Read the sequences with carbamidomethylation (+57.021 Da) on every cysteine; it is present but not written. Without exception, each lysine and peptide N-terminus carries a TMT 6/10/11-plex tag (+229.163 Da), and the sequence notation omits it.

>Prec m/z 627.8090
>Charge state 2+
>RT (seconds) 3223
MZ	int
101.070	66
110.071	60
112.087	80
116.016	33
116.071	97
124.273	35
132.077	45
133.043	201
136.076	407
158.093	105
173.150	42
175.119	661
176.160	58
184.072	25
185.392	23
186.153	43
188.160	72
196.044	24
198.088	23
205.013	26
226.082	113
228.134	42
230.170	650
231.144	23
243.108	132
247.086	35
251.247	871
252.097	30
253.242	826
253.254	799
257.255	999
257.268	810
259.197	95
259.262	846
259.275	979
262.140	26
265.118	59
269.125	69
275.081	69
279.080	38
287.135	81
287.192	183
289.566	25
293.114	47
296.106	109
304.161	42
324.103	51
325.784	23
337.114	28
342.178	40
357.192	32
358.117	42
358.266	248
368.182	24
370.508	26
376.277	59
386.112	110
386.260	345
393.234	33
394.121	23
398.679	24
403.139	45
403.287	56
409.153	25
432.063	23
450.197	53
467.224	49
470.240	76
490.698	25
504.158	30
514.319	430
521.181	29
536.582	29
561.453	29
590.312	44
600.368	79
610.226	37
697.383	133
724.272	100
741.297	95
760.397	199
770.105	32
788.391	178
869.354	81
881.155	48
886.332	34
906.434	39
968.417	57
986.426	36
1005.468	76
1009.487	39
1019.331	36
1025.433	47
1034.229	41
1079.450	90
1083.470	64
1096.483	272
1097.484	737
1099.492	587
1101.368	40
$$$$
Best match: GVQNCYER [near certain, 99%]
Modified residues: only the fixed ones | Chemical formula: C49[13C]4H84N15[15N]O17S | Theoretical neutral mass: 1253.6026 Da | Mass error: +0.7 ppm | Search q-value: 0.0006 | Protein's organism: Mytilus galloprovincialis | Observed mass: 1253.603 Da | Order taken from the database: N4-C5
Fragment ions: 101.070 -> imm(Q) | 112.087 -> imm(R-NH3) | 133.043 -> imm(C(cam)) | 136.076 -> imm(Y) | 158.093 -> y1-NH3 | 175.119 -> y1 | 230.170 -> cleaved tag | 259.197 -> a1 | 287.135 -> y2-NH3 | 287.192 -> b1 | 304.161 -> y2 | 342.178 -> VQN internal | 358.266 -> a2 | 386.260 -> b2 | 403.139 -> QNC internal | 450.197 -> y3-NH3 | 467.224 -> y3 | 514.319 -> b3 | 610.226 -> y4-NH3 | 724.272 -> y5-NH3 | 741.297 -> y5 | 760.397 -> a5 | 788.391 -> b5 | 869.354 -> y6 | 968.417 -> y7

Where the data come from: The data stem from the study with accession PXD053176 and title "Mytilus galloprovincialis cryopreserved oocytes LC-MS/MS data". Source organism: Mytilus galloprovincialis. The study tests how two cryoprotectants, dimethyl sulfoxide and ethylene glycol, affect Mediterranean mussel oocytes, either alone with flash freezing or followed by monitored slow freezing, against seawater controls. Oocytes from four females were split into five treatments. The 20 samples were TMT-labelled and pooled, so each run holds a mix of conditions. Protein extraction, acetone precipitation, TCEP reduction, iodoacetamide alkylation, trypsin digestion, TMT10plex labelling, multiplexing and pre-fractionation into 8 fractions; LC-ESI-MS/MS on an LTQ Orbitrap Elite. Recorded for this sample: material: oocytes; multiplexed conditions: seawater control, DMSO 1.5 M, ethylene glycol 1.5 M, each cryoprotectant with flash freezing or monitored slow freezing; fraction: 2. Proteins were proteolysed with trypsin. Spectrometer: LTQ Orbitrap Elite.